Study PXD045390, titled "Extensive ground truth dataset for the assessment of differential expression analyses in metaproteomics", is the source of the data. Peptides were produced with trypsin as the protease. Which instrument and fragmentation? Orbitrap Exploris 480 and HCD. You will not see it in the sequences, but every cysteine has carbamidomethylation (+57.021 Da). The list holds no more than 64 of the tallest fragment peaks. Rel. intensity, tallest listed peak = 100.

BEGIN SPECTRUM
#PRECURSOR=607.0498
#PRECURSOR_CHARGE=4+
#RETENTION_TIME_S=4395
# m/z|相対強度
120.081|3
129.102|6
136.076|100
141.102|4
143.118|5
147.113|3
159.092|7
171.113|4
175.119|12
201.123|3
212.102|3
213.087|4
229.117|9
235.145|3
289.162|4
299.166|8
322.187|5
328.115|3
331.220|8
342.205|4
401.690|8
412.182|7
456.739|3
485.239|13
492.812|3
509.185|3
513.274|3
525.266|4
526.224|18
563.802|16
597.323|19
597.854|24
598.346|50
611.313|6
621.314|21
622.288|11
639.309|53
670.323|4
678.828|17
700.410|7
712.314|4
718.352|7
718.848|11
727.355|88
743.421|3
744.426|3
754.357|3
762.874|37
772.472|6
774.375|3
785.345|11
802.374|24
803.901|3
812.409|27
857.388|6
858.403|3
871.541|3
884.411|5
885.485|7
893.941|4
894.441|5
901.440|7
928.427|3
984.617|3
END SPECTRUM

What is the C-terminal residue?
R, that is, arginine.

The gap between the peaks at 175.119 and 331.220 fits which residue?
A residue mass of 156.101, that of arginine (R), matches the observed gap of 156.101.

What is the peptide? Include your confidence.
NPAENIYVAPDDTISIDHERR (prob. 98%)

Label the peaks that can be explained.
  136.076 immonium Y
  143.118 int. VA-CO
  171.113 int. VA
  175.119 y_1
  201.123 int. IS
  212.102 b_2
  213.087 int. PD
  229.117 int. ID
  299.166 y_4²⁺
  328.115 int. PDD
  331.220 y_2
  412.182 b_4
  456.739 y_7²⁺
  485.239 y_12³⁺
  513.274 y_8²⁺
  525.266 int. PAENI
  526.224 b_5
  563.802 y_9²⁺
  597.323 y_4
  611.313 a_6
  621.314 y_10²⁺
  622.288 b_6-NH3
  639.309 b_6
  678.828 y_11²⁺
  718.352 y_12-H2O²⁺
  718.848 y_12-NH3²⁺
  727.355 y_12²⁺
  754.357 y_13-NH3²⁺
  762.874 y_13²⁺
  774.375 a_7
  785.345 b_7-NH3
  802.374 b_7
  803.901 y_14-NH3²⁺
  812.409 y_14²⁺
  884.411 b_8-NH3
  893.941 y_15²⁺
  894.441 y_15²⁺ isotope
  901.440 b_8

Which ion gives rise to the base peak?
Peak m/z 136.076 -> immonium Y: the immonium ion of tyrosine.

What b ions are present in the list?
b2, b4, b5, b6, b7 and b8.

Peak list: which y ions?
y1, y2, y4, y7, y8, y9, y10, y11, y12, y13, y14 and y15.

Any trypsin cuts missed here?
1, located after R20.